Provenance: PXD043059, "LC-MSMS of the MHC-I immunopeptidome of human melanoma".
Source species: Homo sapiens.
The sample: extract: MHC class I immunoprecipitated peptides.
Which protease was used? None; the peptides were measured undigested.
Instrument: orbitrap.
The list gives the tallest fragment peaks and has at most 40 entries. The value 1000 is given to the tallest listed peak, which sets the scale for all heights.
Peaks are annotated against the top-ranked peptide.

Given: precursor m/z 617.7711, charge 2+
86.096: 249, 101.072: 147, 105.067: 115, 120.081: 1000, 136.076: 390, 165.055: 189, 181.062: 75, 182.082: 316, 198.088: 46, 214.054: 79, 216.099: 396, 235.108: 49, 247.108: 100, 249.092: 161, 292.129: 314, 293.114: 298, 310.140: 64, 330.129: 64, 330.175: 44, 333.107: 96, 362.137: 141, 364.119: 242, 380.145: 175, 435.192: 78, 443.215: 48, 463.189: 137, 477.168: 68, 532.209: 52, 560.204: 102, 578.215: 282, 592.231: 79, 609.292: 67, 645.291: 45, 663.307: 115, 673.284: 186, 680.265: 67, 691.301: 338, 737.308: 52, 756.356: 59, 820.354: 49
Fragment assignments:
m/z 182.082: y1
m/z 310.140: y2
m/z 249.092: b2
m/z 364.119: b3
m/z 463.189: b4
m/z 578.215: b5
m/z 691.301: b6
m/z 292.129: y2-H2O
m/z 293.114: y2-NH3
m/z 380.145: y3-NH3
m/z 560.204: b5-H2O
m/z 673.284: b6-H2O
m/z 820.354: b7-H2O
m/z 435.192: a4
m/z 663.307: a6
m/z 198.088: internal SQ-H2O
m/z 216.099: internal SQ
m/z 235.108: internal FS
m/z 330.129: internal DVD
m/z 362.137: internal M[Oxidation]DV
m/z 443.215: internal DVDL
m/z 477.168: internal M[Oxidation]DVD
m/z 86.096: imm. L/I
m/z 101.072: imm. Q
m/z 120.081: imm. F
m/z 136.076: imm. Y
Best match: TM[Oxidation]DVDLFSQY
Confidence: 0.99
Formula: C54H79N11O20S; Theoretical neutral mass: 1233.5224 Da; Precursor mass error: +4.3 ppm; Cleavages seen: 7 of 9; Neutral mass: 1233.528 Da